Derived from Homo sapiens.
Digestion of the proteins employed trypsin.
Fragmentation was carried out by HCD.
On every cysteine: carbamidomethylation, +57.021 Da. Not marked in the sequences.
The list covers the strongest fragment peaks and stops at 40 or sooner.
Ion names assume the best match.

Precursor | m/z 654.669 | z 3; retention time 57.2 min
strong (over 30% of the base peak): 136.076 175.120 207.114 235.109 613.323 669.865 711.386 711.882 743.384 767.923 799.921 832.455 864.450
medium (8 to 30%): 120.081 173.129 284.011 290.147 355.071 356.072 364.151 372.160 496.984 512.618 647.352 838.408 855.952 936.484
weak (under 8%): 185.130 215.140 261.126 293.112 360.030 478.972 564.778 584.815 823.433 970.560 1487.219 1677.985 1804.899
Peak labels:
ion	m/z
y1	175.120
y2	290.147
y9++	584.815
y10++	613.323
y11++	669.865
y12++	743.384
y13++	799.921
y14++	864.450
b2	235.109
b3	364.151
y12-CH4SO++	711.386
y13-CH4SO++	767.923
a2	207.114
int(LM[+15.9949])	261.126
int(YE)	293.112
imm(F)	120.081
imm(Y)	136.076
y12-CH4SO++ iso1	711.882
Peptide: AYELM[+15.9949]LGFYGIRLEDR (0.99)
Cleavages seen: 8 of 15
Order not shown by the fragments: A1-Y2, F8-E14